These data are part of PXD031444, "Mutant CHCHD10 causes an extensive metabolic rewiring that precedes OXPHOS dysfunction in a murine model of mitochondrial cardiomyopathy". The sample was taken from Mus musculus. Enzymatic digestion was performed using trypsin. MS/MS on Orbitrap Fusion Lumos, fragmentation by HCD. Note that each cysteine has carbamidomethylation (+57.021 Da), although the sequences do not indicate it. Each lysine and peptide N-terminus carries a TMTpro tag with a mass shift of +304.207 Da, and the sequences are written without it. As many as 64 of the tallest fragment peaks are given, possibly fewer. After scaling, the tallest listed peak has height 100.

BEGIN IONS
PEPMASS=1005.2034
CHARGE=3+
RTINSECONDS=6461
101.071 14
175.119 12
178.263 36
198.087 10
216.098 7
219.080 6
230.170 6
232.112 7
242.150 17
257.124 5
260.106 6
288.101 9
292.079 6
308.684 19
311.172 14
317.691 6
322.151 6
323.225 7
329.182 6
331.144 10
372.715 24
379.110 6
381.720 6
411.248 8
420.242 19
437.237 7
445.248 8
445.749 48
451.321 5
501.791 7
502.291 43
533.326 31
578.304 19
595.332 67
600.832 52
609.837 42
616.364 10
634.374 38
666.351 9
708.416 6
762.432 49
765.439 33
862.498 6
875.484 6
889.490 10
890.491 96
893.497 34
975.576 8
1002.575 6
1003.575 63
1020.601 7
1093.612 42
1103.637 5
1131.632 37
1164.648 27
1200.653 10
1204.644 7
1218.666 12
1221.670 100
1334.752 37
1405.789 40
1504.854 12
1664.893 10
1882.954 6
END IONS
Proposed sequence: DITQQLQSMCVALGASIQGLPSHVR
Reliability: almost certain, 99%
PTMs: only the fixed ones; Elemental formula: C122[13C]7H218N36[15N]2O40S2; Theoretical neutral mass: 3012.5810 Da; Explained intensity: 73%; Backbone bonds with an ion: 21 of 24; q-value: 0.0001; Source protein: Perilipin-3 (Plin3, Q9DBG5); Location: 336-360
Interpreted peaks:
101.071 Imm-Q
175.119 y(1)
198.087 int(QS-H2O)
216.098 int(QS)
219.080 int(SM)
232.112 int(CV-CO)
242.150 int(QL)
257.124 int(QQ)
260.106 int(CV)
292.079 int(MC)
311.172 int(LQS-H2O)
322.151 int(PSH)
329.182 int(LQS)
331.144 int(CVA)
379.110 int(SMC)
411.248 y(3)
420.242 b(1)
533.326 b(2)
578.304 y(5)-NH3
595.332 y(5)
616.364 b(3)-H2O
634.374 b(3)
708.416 y(6)
762.432 b(4)
765.439 y(7)
862.498 a(5)
875.484 y(8)-H2O
890.491 b(5)
893.497 y(8)
975.576 a(6)
1003.575 b(6)
1093.612 y(10)
1103.637 a(7)
1131.632 b(7)
1164.648 y(11)
1200.653 b(8)-H2O
1204.644 y(12)-NH3
1218.666 b(8)
1221.670 y(12)
1334.752 y(13)
1405.789 y(14)
1504.854 y(15)
1664.893 y(16)
1882.954 y(18)